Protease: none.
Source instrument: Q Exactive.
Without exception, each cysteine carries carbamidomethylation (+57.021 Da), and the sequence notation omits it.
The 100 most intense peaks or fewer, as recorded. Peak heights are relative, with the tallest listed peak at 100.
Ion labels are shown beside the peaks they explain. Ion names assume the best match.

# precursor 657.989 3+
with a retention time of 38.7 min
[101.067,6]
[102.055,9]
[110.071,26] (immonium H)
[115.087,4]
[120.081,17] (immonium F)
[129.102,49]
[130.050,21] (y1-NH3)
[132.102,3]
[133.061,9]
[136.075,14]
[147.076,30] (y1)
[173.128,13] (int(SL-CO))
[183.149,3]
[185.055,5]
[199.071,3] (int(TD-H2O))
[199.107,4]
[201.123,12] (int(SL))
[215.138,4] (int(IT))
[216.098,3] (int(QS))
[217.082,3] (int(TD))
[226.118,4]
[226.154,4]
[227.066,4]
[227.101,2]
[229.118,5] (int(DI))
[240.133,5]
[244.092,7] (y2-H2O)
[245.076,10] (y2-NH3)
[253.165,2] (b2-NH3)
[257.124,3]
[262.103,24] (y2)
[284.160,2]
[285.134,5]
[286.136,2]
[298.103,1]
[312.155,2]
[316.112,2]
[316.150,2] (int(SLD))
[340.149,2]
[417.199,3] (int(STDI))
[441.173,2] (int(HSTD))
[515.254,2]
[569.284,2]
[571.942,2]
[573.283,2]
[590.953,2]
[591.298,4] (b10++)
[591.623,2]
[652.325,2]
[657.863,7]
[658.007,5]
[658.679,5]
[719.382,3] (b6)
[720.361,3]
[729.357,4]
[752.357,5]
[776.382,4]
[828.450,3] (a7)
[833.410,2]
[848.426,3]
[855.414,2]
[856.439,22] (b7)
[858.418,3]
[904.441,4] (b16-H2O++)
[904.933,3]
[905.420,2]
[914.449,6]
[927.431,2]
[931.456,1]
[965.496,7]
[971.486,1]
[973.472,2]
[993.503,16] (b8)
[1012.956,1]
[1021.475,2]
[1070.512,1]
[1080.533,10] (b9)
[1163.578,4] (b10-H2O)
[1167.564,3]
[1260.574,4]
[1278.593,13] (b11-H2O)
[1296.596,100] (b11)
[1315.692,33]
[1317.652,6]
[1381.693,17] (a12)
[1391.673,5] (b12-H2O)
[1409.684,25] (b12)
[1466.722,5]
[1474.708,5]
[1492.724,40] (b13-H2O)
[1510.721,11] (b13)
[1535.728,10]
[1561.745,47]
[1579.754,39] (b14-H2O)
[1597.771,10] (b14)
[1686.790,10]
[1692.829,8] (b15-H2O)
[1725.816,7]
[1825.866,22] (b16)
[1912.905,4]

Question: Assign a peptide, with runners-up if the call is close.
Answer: LRFQSSHHSTDITSLDQ (confidence 99%)

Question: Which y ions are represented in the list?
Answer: y1 and y2.